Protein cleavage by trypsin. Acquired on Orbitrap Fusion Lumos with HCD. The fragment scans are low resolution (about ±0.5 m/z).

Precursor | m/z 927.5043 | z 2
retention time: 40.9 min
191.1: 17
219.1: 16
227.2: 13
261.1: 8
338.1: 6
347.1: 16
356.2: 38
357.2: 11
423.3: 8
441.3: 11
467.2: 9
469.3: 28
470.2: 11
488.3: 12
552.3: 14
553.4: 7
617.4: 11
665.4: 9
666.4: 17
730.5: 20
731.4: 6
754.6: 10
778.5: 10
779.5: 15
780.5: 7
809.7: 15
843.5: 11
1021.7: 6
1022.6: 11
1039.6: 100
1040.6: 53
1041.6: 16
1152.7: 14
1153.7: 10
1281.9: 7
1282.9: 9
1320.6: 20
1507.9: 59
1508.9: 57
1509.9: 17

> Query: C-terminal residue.
Residue: lysine (K).

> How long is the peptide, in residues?
It contains 16 residues.

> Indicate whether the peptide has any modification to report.
None to report.

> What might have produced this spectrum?
FAQPEEIPVILENINK
Match confidence: almost certain

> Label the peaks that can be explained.
191.1 -> a2 | 219.1 -> b2 | 261.1 -> y2 | 347.1 -> b3 | 356.2 -> y3-H2O | 488.3 -> y4 | 617.4 -> y5 | 730.5 -> y6 | 731.4 -> y6 M+1 | 754.6 -> y13^2 | 843.5 -> y7 | 1021.7 -> y9-H2O | 1022.6 -> y9-NH3 | 1039.6 -> y9 | 1040.6 -> y9 M+1 | 1152.7 -> y10 | 1153.7 -> y10 M+1 | 1281.9 -> y11 | 1507.9 -> y13 | 1508.9 -> y13 M+1

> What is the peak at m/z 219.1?
The ion observed at m/z 219.1 is b2. It represents the first 2 residues (FA), charge 1+.